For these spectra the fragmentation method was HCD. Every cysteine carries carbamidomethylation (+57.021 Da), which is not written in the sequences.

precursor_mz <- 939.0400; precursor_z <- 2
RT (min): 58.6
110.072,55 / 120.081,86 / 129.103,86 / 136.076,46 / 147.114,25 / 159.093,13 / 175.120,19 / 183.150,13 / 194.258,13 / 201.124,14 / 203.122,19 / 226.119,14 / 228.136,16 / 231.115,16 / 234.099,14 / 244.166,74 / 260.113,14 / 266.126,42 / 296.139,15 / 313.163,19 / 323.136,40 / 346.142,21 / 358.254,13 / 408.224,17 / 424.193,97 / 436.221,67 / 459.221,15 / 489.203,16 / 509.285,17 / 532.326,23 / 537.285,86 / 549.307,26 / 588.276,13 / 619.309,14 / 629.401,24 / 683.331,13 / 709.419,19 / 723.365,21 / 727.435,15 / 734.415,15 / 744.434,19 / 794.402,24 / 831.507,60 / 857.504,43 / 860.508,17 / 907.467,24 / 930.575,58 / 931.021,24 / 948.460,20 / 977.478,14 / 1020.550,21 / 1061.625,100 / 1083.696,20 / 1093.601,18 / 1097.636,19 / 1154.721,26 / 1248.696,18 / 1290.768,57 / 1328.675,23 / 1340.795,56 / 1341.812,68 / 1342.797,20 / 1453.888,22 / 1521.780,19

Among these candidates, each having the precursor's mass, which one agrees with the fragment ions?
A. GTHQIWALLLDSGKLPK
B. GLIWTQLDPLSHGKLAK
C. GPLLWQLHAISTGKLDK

Answer: A
Matching b and y ions: 18 for A, 1 for B and 1 for C.

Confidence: 99%
What each peak is: imm(H) at 110.072, y1-H2O at 129.103, y1 at 147.114, imm(W) at 159.093, y2 at 244.166, b3 at 296.139, b4 at 424.193, a5 at 509.285, b5 at 537.285, y6 at 629.401, b6 at 723.365, y13++ at 727.435, y7 at 744.434, b7 at 794.402, y8 at 857.504, b8 at 907.467, b9 at 1020.550, y10 at 1083.696, y11 at 1154.721, b11 at 1248.696, y12 at 1340.795, y13 at 1453.888